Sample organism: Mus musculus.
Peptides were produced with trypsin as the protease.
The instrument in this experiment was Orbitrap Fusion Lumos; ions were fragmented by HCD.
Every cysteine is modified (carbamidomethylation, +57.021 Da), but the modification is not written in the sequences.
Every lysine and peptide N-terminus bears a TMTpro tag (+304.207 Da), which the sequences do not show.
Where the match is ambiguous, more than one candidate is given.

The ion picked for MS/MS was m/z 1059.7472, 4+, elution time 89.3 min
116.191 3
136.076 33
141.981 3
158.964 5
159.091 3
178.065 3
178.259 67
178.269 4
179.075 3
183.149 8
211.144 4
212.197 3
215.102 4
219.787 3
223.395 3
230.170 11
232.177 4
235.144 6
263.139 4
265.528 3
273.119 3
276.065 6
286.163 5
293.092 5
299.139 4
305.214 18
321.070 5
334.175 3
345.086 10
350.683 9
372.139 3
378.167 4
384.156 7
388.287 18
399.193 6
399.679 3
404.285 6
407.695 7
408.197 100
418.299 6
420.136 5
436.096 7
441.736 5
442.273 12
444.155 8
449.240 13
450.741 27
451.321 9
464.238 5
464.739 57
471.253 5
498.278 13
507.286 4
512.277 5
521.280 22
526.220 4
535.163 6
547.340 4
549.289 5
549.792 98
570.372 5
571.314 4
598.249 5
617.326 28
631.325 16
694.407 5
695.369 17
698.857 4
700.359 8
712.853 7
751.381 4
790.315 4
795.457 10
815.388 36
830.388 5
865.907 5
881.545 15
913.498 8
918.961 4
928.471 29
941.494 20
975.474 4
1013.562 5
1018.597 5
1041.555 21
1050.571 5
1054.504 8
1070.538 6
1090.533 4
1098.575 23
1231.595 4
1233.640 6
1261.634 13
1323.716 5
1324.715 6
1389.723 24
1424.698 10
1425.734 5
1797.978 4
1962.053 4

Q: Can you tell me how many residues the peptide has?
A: A total of 30 residues.

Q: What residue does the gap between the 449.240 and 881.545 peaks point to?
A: The residue mass of lysine (K) with a TMTpro tag is 432.302, which matches the gap of 432.305.

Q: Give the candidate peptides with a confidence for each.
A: {"HEEDLLGYYVDCCVAGTNMWEPCNHKPIGY": "almost certain"}

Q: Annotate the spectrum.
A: [(136.076, "Imm-Y"), (159.091, "Imm-W"), (183.149, "internal PI-CO"), (211.144, "internal PI"), (215.102, "internal VD"), (235.144, "internal YV-CO"), (263.139, "internal YV"), (273.119, "internal GTN"), (276.065, "internal DC"), (286.163, "b2^2"), (305.214, "intact tag"), (321.070, "internal CC"), (334.175, "y3-H2O"), (350.683, "b3^2"), (378.167, "internal YVD"), (384.156, "internal GYY"), (399.193, "b4-H2O^2"), (408.197, "b4^2"), (420.136, "internal CCV"), (436.096, "internal DCC"), (442.273, "b1"), (449.240, "y4"), (464.739, "b5^2"), (512.277, "b6-H2O^2"), (521.280, "b6^2"), (535.163, "internal VDCC"), (549.792, "b7^2"), (570.372, "internal HK"), (571.314, "b2"), (631.325, "b8^2"), (695.369, "y9^2"), (700.359, "b3"), (712.853, "b9^2"), (751.381, "y10-NH3^2"), (815.388, "b4"), (881.545, "y5"), (928.471, "b5"), (941.494, "internal PCNHK"), (975.474, "y13^2"), (1013.562, "a6"), (1018.597, "y6"), (1041.555, "b6"), (1054.504, "y15^2"), (1098.575, "b7"), (1233.640, "a8"), (1261.634, "b8"), (1389.723, "y9"), (1424.698, "b9")]

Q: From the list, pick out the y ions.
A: y4, y5, y6, y9, y13 and y15.

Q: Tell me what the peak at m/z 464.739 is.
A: The peak at m/z 464.739 comes from b5^2, that is, the first 5 residues (HEEDL), charge 2+.

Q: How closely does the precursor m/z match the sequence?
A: The theoretical value, m/z 1059.7449, yields a relative error of +2.1 ppm.

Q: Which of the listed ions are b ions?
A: b1, b2, b3, b4, b5, b6, b7, b8 and b9.